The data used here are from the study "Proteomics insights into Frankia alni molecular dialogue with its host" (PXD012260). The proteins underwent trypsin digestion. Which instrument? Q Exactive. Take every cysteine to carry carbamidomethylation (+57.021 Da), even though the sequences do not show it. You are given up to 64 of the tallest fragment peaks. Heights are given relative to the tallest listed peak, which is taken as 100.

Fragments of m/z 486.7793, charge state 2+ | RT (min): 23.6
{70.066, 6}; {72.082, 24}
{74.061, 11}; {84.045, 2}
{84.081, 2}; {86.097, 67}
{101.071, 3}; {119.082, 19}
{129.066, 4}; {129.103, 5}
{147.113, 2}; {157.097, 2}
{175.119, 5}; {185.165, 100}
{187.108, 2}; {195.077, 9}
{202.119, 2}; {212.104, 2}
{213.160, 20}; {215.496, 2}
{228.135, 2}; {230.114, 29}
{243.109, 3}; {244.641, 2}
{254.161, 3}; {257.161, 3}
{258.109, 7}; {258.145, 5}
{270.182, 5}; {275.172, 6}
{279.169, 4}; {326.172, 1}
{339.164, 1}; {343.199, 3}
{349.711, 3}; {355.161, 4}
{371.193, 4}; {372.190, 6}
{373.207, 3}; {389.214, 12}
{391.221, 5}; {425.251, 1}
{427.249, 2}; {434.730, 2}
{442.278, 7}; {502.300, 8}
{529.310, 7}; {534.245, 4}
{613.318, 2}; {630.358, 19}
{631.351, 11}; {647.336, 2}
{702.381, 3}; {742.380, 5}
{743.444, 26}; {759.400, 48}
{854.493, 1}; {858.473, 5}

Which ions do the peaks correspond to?
175.12: y(1)+ +R
442.28: y(4)+ +PVA
529.31: y(5)+ +S
630.36: y(6)+ +T
743.44: y(7)+ +L
230.11: b(2)+ +TQ
343.20: b(3)+ +L
425.25: y(4)-NH3+
427.25: y(8)-H2O++
212.10: b(2)-H2O+
326.17: b(3)-NH3+
74.06: a(1)+
202.12: a(2)+
70.07: imm(P)
72.08: imm(V)
84.05: imm(Q-NH3)
86.10: imm(L/I)
101.07: imm(Q)

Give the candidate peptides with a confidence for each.
TQLTSPVAR
Confidence: fairly high

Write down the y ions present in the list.
y1, y4, y5, y6 and y7.